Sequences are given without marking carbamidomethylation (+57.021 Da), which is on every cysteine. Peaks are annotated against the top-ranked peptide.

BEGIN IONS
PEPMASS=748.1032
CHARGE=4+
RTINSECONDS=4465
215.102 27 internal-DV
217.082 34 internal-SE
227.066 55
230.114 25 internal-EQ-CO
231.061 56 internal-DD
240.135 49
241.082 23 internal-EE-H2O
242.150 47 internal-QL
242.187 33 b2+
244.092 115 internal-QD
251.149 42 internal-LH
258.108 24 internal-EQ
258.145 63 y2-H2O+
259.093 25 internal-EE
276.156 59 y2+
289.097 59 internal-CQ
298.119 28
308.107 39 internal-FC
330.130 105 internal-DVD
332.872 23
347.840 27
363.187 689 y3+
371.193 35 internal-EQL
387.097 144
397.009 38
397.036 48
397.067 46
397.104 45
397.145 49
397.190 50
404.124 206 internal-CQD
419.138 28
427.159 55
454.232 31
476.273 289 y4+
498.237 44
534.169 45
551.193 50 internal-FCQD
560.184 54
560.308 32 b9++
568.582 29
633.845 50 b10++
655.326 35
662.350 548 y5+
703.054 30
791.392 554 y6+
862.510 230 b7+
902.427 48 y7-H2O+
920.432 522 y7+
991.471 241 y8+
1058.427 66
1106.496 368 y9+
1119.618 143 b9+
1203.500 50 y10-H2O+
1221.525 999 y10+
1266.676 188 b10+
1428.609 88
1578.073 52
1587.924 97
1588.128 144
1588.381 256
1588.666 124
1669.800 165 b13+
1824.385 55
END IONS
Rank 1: LKEQLHLQEFCQDVDDAEEWLSEK (prob. 99%)
Modifications: only the fixed ones
Calculated mass: 2988.3811 Da
Mass error: +0.9 ppm
Matched intensity: 77%
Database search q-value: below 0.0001
Protein: Spectrin beta chain (A0A3Q0KNV9)
Position in protein: 1276-1299
Observed mass: 2988.384 Da
Residues whose order the peaks leave open: L1-K2, E3-L7, Q8-E9, C11-D13, E23-K24

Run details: Derived from Schistosoma mansoni. Protease used: trypsin.